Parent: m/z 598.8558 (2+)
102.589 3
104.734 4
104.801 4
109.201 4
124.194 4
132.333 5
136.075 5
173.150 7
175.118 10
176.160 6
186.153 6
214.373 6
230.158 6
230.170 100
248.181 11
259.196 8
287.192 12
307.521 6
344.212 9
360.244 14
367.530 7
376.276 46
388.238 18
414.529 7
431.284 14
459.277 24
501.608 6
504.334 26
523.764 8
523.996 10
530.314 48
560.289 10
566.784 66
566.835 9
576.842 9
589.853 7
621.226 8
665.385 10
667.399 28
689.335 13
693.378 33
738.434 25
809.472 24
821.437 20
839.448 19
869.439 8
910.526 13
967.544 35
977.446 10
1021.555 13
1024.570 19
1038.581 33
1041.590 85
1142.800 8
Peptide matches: {"[+229.1629]-GTAAYQK[+229.1629]": "99%"}
Precursor error: +0.3 ppm
Matched intensity: 50%
Observed mass: 1195.697 Da
What each peak is:
136.075 → immonium Y
230.170 → tag ion
259.196 → a1
287.192 → b1
360.244 → a2
376.276 → y1
388.238 → b2
431.284 → a3
459.277 → b3
504.334 → y2
530.314 → b4
589.853 → precursor-H2O++
665.385 → a5
667.399 → y3
693.378 → b5
738.434 → y4
809.472 → y5
821.437 → b6
910.526 → y6

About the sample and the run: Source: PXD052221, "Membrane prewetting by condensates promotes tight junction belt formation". Biological source: Canis lupus familiaris. Sample details: strain: MDCK-II. The protease here was trypsin. Mass spectrometer used: Orbitrap Fusion Lumos.